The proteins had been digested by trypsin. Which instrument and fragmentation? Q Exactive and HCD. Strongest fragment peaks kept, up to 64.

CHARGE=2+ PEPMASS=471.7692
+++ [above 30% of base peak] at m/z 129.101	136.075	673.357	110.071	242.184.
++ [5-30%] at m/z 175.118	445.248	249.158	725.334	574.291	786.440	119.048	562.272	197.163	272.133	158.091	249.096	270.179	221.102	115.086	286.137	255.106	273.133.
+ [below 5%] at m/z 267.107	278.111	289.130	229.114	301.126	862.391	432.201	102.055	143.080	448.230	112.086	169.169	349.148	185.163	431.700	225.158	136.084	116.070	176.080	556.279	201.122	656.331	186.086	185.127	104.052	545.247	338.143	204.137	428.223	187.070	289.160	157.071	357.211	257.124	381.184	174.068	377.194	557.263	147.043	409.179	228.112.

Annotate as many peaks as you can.
175.118 (y(1)), 289.160 (y(2)), 445.248 (y(4)), 574.291 (y(5)), 673.357 (y(6)), 786.440 (y(7)), 270.179 (b(2)), 158.091 (y(1)-NH3), 272.133 (y(2)-NH3), 428.223 (y(4)-NH3), 556.279 (y(5)-H2O), 557.263 (y(5)-NH3), 656.331 (y(6)-NH3), 129.101 (a(1)), 242.184 (a(2)), 187.070 (internal-EG), 201.122 (internal-VE-CO), 229.114 (internal-VE), 286.137 (internal-VEG), 102.055 (immonium E), 112.086 (immonium R-NH3)

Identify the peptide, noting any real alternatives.
* [+57.0215]-VLVEGVNR, probability 0.90

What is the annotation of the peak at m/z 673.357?
Identity of m/z 673.357: y(6) - the last 6 residues (VEGVNR), charge 1+.

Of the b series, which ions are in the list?
b2.

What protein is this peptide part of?
Large ribosomal subunit protein uL24 (rplX, Q9L0C9), residues 33 to 40.

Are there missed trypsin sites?
Missed cleavages: none.